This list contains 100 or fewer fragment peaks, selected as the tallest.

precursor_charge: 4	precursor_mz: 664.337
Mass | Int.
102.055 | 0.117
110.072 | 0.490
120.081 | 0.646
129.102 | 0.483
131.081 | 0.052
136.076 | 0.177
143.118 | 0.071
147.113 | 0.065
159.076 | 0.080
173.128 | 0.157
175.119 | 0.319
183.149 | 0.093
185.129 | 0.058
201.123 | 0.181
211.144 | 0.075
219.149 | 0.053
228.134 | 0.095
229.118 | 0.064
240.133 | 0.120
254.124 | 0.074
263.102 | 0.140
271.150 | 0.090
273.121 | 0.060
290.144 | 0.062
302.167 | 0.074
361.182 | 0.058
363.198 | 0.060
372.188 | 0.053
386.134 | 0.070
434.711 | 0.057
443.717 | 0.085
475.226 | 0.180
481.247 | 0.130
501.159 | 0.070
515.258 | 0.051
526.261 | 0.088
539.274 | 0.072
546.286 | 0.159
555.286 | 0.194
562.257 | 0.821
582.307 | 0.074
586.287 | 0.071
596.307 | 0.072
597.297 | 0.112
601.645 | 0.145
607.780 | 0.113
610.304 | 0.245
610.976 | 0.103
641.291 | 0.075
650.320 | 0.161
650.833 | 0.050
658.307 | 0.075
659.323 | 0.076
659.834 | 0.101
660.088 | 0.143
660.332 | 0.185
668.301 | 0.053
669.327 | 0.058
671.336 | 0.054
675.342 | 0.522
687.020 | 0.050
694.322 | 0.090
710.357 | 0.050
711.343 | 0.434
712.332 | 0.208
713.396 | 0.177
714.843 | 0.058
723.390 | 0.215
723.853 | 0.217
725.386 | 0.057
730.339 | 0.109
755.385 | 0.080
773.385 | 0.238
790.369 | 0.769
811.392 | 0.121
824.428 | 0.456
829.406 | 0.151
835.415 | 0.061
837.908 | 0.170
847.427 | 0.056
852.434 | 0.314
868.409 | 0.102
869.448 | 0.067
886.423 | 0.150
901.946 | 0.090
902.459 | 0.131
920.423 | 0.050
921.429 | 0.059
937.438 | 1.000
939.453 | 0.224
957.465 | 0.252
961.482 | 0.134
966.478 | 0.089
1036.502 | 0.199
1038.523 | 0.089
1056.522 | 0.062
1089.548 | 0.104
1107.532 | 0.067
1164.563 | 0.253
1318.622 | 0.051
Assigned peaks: 175.119 -> y1 +R, 363.198 -> y3 +ST, 526.261 -> y4 +Y, 597.297 -> y5 +A, 711.343 -> y6 +N, 824.428 -> y7 +L, 961.482 -> y8 +H, 481.247 -> y8++, 1089.548 -> y10 +GA, 659.323 -> y12++ +S(fo)I, 723.853 -> y13++ +E, 773.385 -> y14++ +V, 837.908 -> y15++ +E, 901.946 -> y16++ +K, 601.645 -> y16+++, 966.478 -> y17++ +E, 271.150 -> b2 +NR, 539.274 -> b5 +PGN, 610.304 -> b6 +A, 723.390 -> b7 +L, 852.434 -> b8 +E, 555.286 -> b10++ +KE, 847.427 -> b16++, 610.976 -> b17+++ +H, 710.357 -> b20+++ +LNA, 290.144 -> y5-H2O++, 694.322 -> y6-NH3, 650.320 -> y12-H2O++, 714.843 -> y13-H2O++, 829.406 -> y15-NH3++, 957.465 -> y17-H2O++, 254.124 -> b2-NH3, 835.415 -> b8-NH3, 546.286 -> b10-H2O++, 596.307 -> b11-NH3++, 660.332 -> b12-H2O++, 1056.522 -> b20-NH3++, 582.307 -> a6, 659.834 -> p-H2O++++, 660.088 -> p-NH3++++, 185.129 -> internal AL, 201.123 -> internal EV-CO, 228.134 -> internal LN, 229.118 -> internal EV, 102.055 -> imm E, 110.072 -> imm H, 136.076 -> imm Y
Hits:
- NRPGNALEKEVES(fo)IGAHLNAYSTR (confidence 85%)
Molecular formula: C112H180N36O39
Theoretical neutral mass: 2653.3208 Da
Backbone bonds with an ion: 17 of 23
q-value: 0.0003
Protein match: Cytochrome b-c1 complex subunit 1, mitochondrial (Uqcrc1, Q9CZ13)
Protein's organism: Mus musculus
Neutral mass: 2653.319 Da
Residues whose order the peaks leave open: N1-R2, P3-N5, S13-I14, G15-A16, S22-T23

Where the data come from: Sample: Mus musculus. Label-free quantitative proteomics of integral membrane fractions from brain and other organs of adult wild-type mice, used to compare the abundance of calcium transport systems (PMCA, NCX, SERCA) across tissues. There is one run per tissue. Recorded for this sample: genotype: wild type; material: skeletal muscle; extract: integral membrane fraction (carbonate-extracted); time: adult. Digested with trypsin.